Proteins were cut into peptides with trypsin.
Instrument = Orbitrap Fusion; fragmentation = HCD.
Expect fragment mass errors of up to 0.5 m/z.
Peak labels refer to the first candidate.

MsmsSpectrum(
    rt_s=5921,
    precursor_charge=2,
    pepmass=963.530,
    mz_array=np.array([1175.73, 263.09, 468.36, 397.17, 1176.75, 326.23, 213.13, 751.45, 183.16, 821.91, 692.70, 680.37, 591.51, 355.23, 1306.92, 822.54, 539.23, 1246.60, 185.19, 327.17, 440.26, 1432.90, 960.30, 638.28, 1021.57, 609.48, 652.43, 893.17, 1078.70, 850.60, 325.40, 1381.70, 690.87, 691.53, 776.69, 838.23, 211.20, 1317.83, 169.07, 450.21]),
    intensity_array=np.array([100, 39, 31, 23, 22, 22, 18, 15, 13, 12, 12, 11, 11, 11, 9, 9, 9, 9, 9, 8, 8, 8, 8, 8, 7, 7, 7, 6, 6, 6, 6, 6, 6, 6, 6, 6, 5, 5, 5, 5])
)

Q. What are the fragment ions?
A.
* 185.19 = a2
* 213.13 = b2
* 263.09 = y2
* 591.51 = b6-H2O
* 609.48 = b6
* 652.43 = a7
* 680.37 = b7
* 751.45 = b8
* 776.69 = y6
* 821.91 = y16++
* 1021.57 = y9
* 1078.70 = y10
* 1175.73 = y11
* 1176.75 = y11 13C
* 1246.60 = y12
* 1306.92 = b14
* 1317.83 = y13
* 1432.90 = y14

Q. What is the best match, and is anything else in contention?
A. VLAPLDAAPGGTSRFPLPF (99%)

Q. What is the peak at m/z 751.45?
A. m/z 751.45 is b8: the first 8 residues (VLAPLDAA), charge 1+.

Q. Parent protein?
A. Putative diacylglycerol kinase (TK0001_4434, A0A2N9AUN2), residues 291 to 309.

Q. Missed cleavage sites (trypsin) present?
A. 1, after R14.